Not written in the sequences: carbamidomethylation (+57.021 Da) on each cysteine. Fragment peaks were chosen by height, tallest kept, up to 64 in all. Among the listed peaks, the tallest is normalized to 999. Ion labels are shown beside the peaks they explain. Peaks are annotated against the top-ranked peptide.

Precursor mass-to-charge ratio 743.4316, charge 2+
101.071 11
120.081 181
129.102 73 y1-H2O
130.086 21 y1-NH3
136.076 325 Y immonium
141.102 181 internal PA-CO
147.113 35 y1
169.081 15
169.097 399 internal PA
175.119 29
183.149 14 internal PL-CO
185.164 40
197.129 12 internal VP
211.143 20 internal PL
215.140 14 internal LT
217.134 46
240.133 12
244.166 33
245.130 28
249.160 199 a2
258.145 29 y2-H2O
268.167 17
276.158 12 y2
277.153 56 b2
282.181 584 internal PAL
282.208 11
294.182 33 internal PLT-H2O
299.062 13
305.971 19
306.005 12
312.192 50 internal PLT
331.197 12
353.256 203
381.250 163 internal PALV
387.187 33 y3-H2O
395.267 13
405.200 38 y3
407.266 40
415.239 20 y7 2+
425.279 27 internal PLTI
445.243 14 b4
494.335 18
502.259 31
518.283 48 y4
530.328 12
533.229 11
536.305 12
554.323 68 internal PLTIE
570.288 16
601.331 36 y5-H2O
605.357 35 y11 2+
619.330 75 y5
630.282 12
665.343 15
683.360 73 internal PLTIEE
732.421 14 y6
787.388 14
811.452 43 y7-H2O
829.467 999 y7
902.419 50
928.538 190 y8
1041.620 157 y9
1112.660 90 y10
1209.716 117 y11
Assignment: LYPALVPLTIEEK [0.99]
Mods: none
Chemical formula: C71H116N14O20
Calculated monoisotopic mass: 1484.8490 Da
Share of listed intensity explained: 82%
Bond coverage: 11 of 12
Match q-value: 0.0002
Protein: Uncharacterized protein (CD630_18150, Q187C5)
Location: 205-217
Protein's organism: Clostridioides difficile
Residues whose order the peaks leave open: L1-Y2
Likely co-fragmented peptide: LGGENVLPFYSFDGEVGNSPK (3+, m/z 742.69): y2 244.166, y3 331.197, y5 502.259, b6 570.288, y9 902.419

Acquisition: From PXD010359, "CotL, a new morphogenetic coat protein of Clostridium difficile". Organism(s): Clostridioides difficile 630. Recorded for this sample: strain: 630; material: spores; extract: total spore proteins, urea 8 M. Proteins were cut into peptides with trypsin. Spectra from Q Exactive HF, fragmentation method HCD.